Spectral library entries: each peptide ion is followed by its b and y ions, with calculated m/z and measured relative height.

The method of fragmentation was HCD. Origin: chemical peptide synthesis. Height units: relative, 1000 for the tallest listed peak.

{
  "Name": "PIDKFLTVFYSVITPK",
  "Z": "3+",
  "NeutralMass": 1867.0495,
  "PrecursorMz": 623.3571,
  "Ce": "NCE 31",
  "peaks": [[147.1128, 129, "y1"], [211.1441, 249, "b2"], [244.1656, 637, "y2"], [326.1711, 125, "b3"], [345.2133, 333, "y3"], [408.2367, 104, "b7^2"], [457.7709, 114, "b8^2"], [458.2973, 206, "y4"], [531.3051, 124, "b9^2"], [557.3657, 246, "y5"], [601.3344, 96, "b5"], [644.3978, 1000, "y6"], [714.4185, 98, "b6"], [807.4611, 891, "y7"], [815.4662, 309, "b7"], [829.4636, 153, "y14^2"], [914.5346, 297, "b8"], [954.5295, 828, "y8"], [1053.5979, 118, "y9"], [1061.6030, 113, "b9"], [1154.6456, 87, "y10"]]
}

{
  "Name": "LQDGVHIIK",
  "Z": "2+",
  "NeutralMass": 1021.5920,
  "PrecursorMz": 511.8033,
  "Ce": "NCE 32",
  "peaks": [[147.1128, 321, "y1"], [242.1499, 425, "b2"], [255.6736, 9, "y4^2"], [260.1969, 234, "y2"], [305.2078, 6, "y5^2"], [325.6665, 44, "b6^2"], [333.7185, 32, "y6^2"], [357.1768, 79, "b3"], [373.2809, 130, "y3"], [382.2085, 19, "b7^2"], [391.2320, 16, "y7^2"], [414.1983, 10, "b4"], [455.2613, 80, "y8^2"], [510.3398, 289, "y4"], [513.2667, 14, "b5"], [609.4083, 36, "y5"], [650.3256, 199, "b6"], [666.4297, 330, "y6"], [763.4097, 158, "b7"], [781.4567, 1000, "y7"], [876.4938, 38, "b8"], [909.5153, 149, "y8"]]
}

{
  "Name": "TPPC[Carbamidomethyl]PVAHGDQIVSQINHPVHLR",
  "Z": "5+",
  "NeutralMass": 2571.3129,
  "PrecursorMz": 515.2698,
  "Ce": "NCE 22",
  "peaks": [[175.1190, 8, "y1"], [199.1077, 43, "b2"], [311.1952, 8, "y5^2"], [329.1945, 11, "y8^3"], [371.8807, 13, "y9^3"], [379.7246, 7, "y6^2"], [400.8914, 74, "y10^3"], [433.9142, 38, "y11^3"], [436.7461, 30, "y7^2"], [459.2185, 7, "b9^2"], [493.2881, 100, "y8^2"], [516.7320, 11, "b10^2"], [557.3174, 70, "y9^2"], [580.7613, 483, "b11^2"], [600.8334, 1000, "y10^2"], [621.3831, 33, "y5"], [637.3033, 434, "b12^2"], [650.3677, 178, "y11^2"], [686.8375, 38, "b13^2"]]
}

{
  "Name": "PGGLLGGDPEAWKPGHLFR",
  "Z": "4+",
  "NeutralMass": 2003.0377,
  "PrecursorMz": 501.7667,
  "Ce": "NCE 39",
  "peaks": [[155.0815, 198, "b2"], [175.1190, 285, "y1"], [212.1030, 334, "b3"], [286.6688, 83, "y4^2"], [315.1795, 97, "y5^2"], [322.1874, 128, "y2"], [325.1870, 384, "b4"], [363.7059, 170, "y6^2"], [427.7534, 116, "y7^2"], [435.2714, 94, "y3"], [438.2711, 104, "b5"], [446.5753, 110, "y11^3"], [520.7931, 40, "y8^2"], [552.3140, 78, "b7"], [556.3116, 126, "y9^2"], [572.3303, 81, "y4"], [620.8329, 43, "y10^2"], [629.3518, 129, "y5"], [667.3409, 168, "b8"], [669.3593, 84, "y11^2"], [726.4045, 1000, "y6"], [854.4995, 112, "y7"], [1111.6160, 68, "y9"]]
}

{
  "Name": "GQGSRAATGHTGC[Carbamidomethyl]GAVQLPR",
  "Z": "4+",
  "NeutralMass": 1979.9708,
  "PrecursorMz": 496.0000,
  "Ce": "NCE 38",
  "peaks": [[136.5895, 48, "y2^2"], [175.1190, 418, "y1"], [186.0873, 132, "b2"], [272.1717, 512, "y2"], [385.2558, 474, "y3"], [462.2257, 158, "b10^2"], [499.2527, 30, "y15^3"], [512.7496, 174, "b11^2"], [513.3143, 1000, "y4"], [541.2603, 120, "b12^2"], [599.3042, 43, "y18^3"], [612.3828, 298, "y5"], [621.2756, 161, "b13^2"], [649.7864, 524, "b14^2"], [683.4199, 47, "y6"], [685.3049, 264, "b15^2"], [729.3638, 84, "b8"], [740.4413, 87, "y7"], [786.3853, 104, "b9"], [900.4720, 45, "y8"], [923.4442, 126, "b10"], [957.4935, 95, "y9"], [1058.5411, 62, "y10"]]
}

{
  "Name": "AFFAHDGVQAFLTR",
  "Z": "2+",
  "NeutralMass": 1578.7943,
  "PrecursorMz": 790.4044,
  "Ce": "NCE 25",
  "peaks": [[175.1190, 93, "y1"], [219.1128, 221, "b2"], [276.1666, 77, "y2"], [366.1812, 403, "b3"], [389.2507, 105, "y3"], [437.2183, 137, "b4"], [522.7485, 17, "b10^2"], [536.3191, 93, "y4"], [572.2989, 1000, "y10^2"], [574.2772, 314, "b5"], [607.3562, 150, "y5"], [607.8174, 606, "y11^2"], [681.3517, 896, "y12^2"], [689.3042, 323, "b6"], [735.4148, 293, "y6"], [746.3256, 82, "b7"], [754.8859, 175, "y13^2"], [834.4832, 87, "y7"], [845.3940, 183, "b8"], [891.5047, 666, "y8"], [973.4526, 101, "b9"], [1006.5316, 890, "y9"], [1044.4897, 115, "b10"], [1143.5906, 587, "y10"], [1191.5582, 91, "b11"], [1214.6277, 265, "y11"], [1304.6422, 89, "b12"], [1361.6960, 101, "y12"]]
}

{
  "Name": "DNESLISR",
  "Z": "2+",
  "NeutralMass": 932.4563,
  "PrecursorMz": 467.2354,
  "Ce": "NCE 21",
  "peaks": [[175.1190, 68, "y1"], [230.0771, 652, "b2"], [244.6632, 9, "y4^2"], [262.1510, 525, "y2"], [352.7005, 29, "y6^2"], [359.1198, 308, "b3"], [375.2350, 729, "y3"], [409.7220, 56, "y7^2"], [446.1518, 100, "b4"], [488.3191, 646, "y4"], [559.2358, 66, "b5"], [575.3511, 1000, "y5"], [672.3199, 32, "b6"], [704.3937, 673, "y6"], [759.3519, 9, "b7"]]
}

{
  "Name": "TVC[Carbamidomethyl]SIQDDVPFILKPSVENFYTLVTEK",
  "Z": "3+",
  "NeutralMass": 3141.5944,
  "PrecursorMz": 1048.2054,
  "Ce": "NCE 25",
  "peaks": [[147.1128, 29, "y1"], [201.1234, 414, "b2"], [276.1554, 21, "y2"], [361.1540, 635, "b3"], [377.2031, 160, "y3"], [448.1860, 254, "b4"], [476.2715, 65, "y4"], [561.2701, 166, "b5"], [589.3555, 27, "y5"], [689.3287, 84, "b6"], [690.4033, 36, "y6"], [763.8905, 220, "y13^2"], [804.3557, 63, "b7"], [827.9380, 374, "y14^2"], [853.4666, 68, "y7"], [884.4800, 199, "y15^2"], [919.3826, 76, "b8"], [941.0220, 96, "y16^2"], [1014.5562, 52, "y17^2"], [1018.4510, 162, "b9"], [1063.0826, 1000, "y18^2"], [1112.6168, 202, "y19^2"], [1114.5779, 50, "y9"], [1170.1302, 236, "y20^2"], [1227.6438, 485, "y21^2"], [1243.6205, 59, "y10"], [1262.5721, 29, "b11"], [1277.6304, 32, "b22^2"], [1291.6731, 871, "y22^2"], [1342.6890, 15, "y11"], [1348.2151, 254, "y23^2"], [1375.6562, 42, "b12"], [1383.7065, 46, "b24^2"], [1391.7311, 434, "y24^2"], [1429.7209, 18, "y12"], [1471.7465, 393, "y25^2"], [1488.7402, 33, "b13"], [1526.7737, 423, "y13"], [1654.8687, 38, "y14"], [1767.9528, 22, "y15"]]
}

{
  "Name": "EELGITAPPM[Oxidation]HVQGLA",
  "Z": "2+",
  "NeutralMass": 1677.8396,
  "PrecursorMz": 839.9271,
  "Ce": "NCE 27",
  "peaks": [[203.1390, 9, "y2"], [259.0925, 143, "b2"], [372.1765, 53, "b3"], [388.2191, 13, "y4"], [429.1980, 143, "b4"], [483.2473, 35, "y9^2"], [518.7659, 7, "y10^2"], [542.2820, 67, "b5"], [624.3464, 26, "y6"], [643.3297, 40, "b6"], [710.8845, 10, "y14^2"], [714.3668, 68, "b7"], [738.8612, 9, "b14^2"], [771.3818, 22, "y7"], [795.4033, 7, "b15^2"], [868.4346, 49, "y8"], [965.4873, 1000, "y9"], [1036.5244, 191, "y10"], [1137.5721, 302, "y11"], [1250.6561, 32, "y12"], [1291.6351, 11, "b12"], [1307.6776, 77, "y13"], [1419.6937, 9, "b13"], [1420.7617, 17, "y14"]]
}

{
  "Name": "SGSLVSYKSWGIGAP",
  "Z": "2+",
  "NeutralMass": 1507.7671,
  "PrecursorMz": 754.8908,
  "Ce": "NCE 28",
  "peaks": [[116.0706, 1000, "y1"], [187.1077, 335, "y2"], [232.0928, 87, "b3"], [244.1292, 86, "y3"], [345.1768, 230, "b4"], [444.2453, 219, "b5"], [697.3591, 124, "b14^2"], [815.4410, 105, "y8"], [822.4356, 190, "b8"], [1065.5364, 249, "y10"], [1152.5684, 215, "b11"], [1164.6047, 119, "y11"], [1265.6525, 202, "b12"], [1393.7111, 218, "b14"]]
}

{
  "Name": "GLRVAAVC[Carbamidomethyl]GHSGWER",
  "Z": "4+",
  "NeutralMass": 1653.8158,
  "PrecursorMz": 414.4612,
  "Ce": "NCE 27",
  "peaks": [[164.1106, 18, "b3^2"], [171.1128, 123, "b2"], [175.1190, 161, "y1"], [249.1634, 47, "b5^2"], [284.6819, 20, "b6^2"], [304.1616, 36, "y2"], [327.2139, 111, "b3"], [330.1400, 51, "y8^3"], [363.1628, 32, "y9^3"], [386.1803, 252, "y6^2"], [410.5208, 77, "y11^3"], [414.2314, 319, "b8^2"], [414.6910, 142, "y7^2"], [426.2823, 82, "b4"], [490.2408, 29, "y3"], [494.7063, 1000, "y8^2"], [495.5774, 156, "y13^3"], [497.3195, 233, "b5"], [544.2405, 308, "y9^2"], [547.2623, 143, "y4"], [568.3566, 639, "b6"], [579.7591, 238, "y10^2"], [583.2984, 34, "b12^2"], [615.2776, 23, "y11^2"], [634.2944, 348, "y5"], [667.4250, 50, "b7"], [771.3533, 64, "y6"], [828.3748, 164, "y7"], [988.4054, 52, "y8"]]
}